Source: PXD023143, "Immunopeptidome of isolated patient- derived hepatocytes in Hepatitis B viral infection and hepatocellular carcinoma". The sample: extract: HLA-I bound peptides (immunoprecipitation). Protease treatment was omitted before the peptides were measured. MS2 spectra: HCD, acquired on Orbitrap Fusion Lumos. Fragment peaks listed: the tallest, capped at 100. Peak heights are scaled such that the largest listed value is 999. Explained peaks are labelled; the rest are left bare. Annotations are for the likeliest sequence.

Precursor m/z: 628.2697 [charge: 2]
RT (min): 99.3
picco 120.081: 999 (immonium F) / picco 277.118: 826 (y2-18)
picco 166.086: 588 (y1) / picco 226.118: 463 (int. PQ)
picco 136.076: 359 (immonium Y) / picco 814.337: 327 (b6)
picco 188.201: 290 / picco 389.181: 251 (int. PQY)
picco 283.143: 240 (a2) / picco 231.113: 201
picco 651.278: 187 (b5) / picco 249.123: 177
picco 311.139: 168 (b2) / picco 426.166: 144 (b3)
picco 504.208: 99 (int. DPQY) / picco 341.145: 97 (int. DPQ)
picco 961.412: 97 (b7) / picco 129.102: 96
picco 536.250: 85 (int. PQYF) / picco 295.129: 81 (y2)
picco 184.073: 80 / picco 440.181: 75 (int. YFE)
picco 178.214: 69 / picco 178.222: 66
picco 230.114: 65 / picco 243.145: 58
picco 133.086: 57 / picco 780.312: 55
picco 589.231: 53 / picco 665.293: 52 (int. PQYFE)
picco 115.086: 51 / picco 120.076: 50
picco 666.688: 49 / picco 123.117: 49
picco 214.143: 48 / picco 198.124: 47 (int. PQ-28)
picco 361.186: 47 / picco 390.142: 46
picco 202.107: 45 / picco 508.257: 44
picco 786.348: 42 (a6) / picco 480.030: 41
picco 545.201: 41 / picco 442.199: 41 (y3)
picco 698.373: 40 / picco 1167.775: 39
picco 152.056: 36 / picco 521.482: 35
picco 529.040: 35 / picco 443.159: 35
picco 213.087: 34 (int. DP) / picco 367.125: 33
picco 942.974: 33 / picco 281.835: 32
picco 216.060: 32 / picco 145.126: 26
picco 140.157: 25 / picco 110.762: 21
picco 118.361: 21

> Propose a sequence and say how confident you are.
YFDPQYFEF 99%

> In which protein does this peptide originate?
Eukaryotic translation initiation factor 3 subunit I (EIF3I, Q13347), residues 313 to 321.